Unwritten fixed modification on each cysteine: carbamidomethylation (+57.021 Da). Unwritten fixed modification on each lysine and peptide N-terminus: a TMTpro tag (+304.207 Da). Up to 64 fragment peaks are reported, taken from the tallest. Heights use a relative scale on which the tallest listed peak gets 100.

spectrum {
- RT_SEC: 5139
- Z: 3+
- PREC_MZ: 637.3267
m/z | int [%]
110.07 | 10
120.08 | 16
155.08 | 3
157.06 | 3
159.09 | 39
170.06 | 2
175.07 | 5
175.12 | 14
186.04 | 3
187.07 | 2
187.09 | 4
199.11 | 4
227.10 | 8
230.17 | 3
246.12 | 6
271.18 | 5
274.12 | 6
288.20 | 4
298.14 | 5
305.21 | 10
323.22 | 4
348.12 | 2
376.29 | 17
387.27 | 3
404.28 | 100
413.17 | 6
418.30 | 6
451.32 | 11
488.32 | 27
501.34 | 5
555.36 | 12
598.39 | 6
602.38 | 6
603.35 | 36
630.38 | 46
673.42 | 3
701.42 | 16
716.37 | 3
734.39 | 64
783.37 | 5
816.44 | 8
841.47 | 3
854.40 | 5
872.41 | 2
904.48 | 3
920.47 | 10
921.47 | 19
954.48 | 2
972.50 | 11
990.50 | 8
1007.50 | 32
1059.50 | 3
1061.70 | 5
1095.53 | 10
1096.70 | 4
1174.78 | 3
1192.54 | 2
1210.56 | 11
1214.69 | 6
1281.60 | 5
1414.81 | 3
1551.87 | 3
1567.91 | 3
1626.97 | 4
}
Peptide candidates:
  VPEAN(+0.98)SSWMDTVIR	0.98
Calculated mass: 1908.9576 Da
Precursor error: +0.3 ppm
Explained intensity: 74%
Bonds covered: 13 of 13
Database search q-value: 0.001
Source protein: Dihydrolipoyllysine-residue acetyltransferase component of pyruvate dehydrogenase complex, mitochondrial (Dlat, P08461)
Fragment matches:
- internal-SS-H2O, 157.06
- immonium W, 159.09
- internal-SS, 175.07
- y1, 175.12
- internal-AN(+0.98), 187.07
- internal-PE-CO, 199.11
- internal-PE, 227.10
- internal-SW-CO, 246.12
- y2-NH3, 271.18
- internal-SW, 274.12
- y2, 288.20
- internal-PEA, 298.14
- whole tag, 305.21
- internal-MDT, 348.12
- a1, 376.29
- y3, 387.27
- b1, 404.28
- internal-PEAN(+0.98), 413.17
- y4, 488.32
- b2, 501.34
- a3, 602.38
- y5, 603.35
- b3, 630.38
- a4, 673.42
- b4, 701.42
- y6-H2O, 716.37
- y6, 734.39
- b5, 816.44
- y7, 920.47
- b7-H2O, 972.50
- b7, 990.50
- y8, 1007.50
- y10-NH3, 1192.54

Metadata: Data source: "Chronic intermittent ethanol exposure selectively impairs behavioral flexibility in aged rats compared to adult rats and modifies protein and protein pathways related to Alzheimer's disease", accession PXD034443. Sampled organism(s): Rattus norvegicus. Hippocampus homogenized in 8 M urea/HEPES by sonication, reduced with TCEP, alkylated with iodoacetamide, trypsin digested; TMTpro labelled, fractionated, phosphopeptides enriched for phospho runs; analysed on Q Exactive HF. The proteins underwent trypsin digestion. Instrument = Q Exactive HF.